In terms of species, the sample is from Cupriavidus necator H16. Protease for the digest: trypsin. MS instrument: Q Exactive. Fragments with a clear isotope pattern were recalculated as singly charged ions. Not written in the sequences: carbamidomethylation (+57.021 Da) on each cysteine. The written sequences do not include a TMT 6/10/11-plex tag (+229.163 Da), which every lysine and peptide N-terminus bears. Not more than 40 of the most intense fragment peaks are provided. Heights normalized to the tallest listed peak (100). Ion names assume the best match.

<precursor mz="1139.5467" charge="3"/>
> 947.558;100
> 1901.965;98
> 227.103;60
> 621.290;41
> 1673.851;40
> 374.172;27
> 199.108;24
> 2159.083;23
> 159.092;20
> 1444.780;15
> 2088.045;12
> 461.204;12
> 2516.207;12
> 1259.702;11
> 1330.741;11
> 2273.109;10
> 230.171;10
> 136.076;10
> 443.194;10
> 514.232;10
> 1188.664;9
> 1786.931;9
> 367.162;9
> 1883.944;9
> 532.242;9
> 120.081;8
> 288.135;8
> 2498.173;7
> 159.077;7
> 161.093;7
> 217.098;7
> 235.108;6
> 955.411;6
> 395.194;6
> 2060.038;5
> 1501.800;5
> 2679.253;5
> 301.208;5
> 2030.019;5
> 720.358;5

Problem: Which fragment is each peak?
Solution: Imm-F (120.081), Imm-Y (136.076), internal SA (159.077), Imm-W (159.092), y(2) (161.093), internal PE-CO (199.108), internal FS-H2O (217.098), internal PE (227.103), tag ion (230.171), internal FS (235.108), b(1) (301.208), internal PEF (374.172), y(4) (395.194), internal PEFS (461.204), internal PEFSA (532.242), y(6) (621.290), y(7) (720.358), b(5) (947.558), b(8) (1188.664), b(9) (1259.702), b(10) (1330.741), b(11) (1444.780), b(12) (1501.800), b(14) (1673.851), b(15) (1786.931), b(16)-H2O (1883.944), b(16) (1901.965), a(17) (2060.038), b(17) (2088.045), b(18) (2159.083), b(19) (2273.109), b(22)-H2O (2516.207), b(23)-H2O (2679.253)

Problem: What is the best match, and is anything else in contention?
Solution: ASSKDPGSAANGGDLDWANSSSYVPEFSAA [confident, 99%]

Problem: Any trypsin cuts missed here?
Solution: 1 left uncut: after K4.